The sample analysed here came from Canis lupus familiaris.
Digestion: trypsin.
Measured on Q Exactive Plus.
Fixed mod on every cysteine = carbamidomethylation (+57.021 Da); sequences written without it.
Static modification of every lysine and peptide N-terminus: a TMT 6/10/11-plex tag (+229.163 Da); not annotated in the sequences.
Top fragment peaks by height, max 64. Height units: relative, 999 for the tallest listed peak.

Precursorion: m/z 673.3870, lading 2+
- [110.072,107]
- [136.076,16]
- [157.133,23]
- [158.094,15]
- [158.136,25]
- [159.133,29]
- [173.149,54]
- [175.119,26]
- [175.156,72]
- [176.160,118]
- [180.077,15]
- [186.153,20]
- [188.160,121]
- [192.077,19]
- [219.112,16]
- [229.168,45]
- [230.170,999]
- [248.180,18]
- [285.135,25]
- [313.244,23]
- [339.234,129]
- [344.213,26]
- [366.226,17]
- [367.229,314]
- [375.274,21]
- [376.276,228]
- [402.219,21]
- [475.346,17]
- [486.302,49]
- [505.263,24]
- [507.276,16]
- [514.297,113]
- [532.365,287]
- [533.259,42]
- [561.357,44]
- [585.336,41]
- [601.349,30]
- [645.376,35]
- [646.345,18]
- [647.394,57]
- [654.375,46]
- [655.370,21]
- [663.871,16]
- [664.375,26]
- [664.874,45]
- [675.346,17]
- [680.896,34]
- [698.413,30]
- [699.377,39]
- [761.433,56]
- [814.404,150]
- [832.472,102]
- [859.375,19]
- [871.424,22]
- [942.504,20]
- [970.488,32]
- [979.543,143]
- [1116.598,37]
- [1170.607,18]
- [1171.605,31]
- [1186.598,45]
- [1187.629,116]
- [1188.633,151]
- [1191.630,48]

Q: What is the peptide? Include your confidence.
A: HFANDGVK
How sure: very strong, 99%

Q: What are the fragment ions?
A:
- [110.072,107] immonium H
- [136.076,16] ?
- [157.133,23] ?
- [158.094,15] ?
- [158.136,25] ?
- [159.133,29] ?
- [173.149,54] ?
- [175.119,26] ?
- [175.156,72] ?
- [176.160,118] ?
- [180.077,15] ?
- [186.153,20] ?
- [188.160,121] ?
- [192.077,19] ?
- [219.112,16] internal FA
- [229.168,45] ?
- [230.170,999] whole tag
- [248.180,18] ?
- [285.135,25] ?
- [313.244,23] ?
- [339.234,129] a1
- [344.213,26] ?
- [366.226,17] ?
- [367.229,314] b1
- [375.274,21] ?
- [376.276,228] y1
- [402.219,21] ?
- [475.346,17] y2
- [486.302,49] a2
- [505.263,24] ?
- [507.276,16] ?
- [514.297,113] b2
- [532.365,287] y3
- [533.259,42] ?
- [561.357,44] ?
- [585.336,41] b3
- [601.349,30] ?
- [645.376,35] ?
- [646.345,18] ?
- [647.394,57] y4
- [654.375,46] ?
- [655.370,21] ?
- [663.871,16] ?
- [664.375,26] parent-H2O++
- [664.874,45] parent-NH3++
- [675.346,17] ?
- [680.896,34] ?
- [698.413,30] ?
- [699.377,39] b4
- [761.433,56] y5
- [814.404,150] b5
- [832.472,102] y6
- [859.375,19] ?
- [871.424,22] b6
- [942.504,20] a7
- [970.488,32] b7
- [979.543,143] y7
- [1116.598,37] ?
- [1170.607,18] ?
- [1171.605,31] ?
- [1186.598,45] ?
- [1187.629,116] ?
- [1188.633,151] ?
- [1191.630,48] ?

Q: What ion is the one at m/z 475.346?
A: The peak at m/z 475.346 is y2: the last 2 residues (VK), charge 1+.

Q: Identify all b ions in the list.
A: b1, b2, b3, b4, b5, b6 and b7.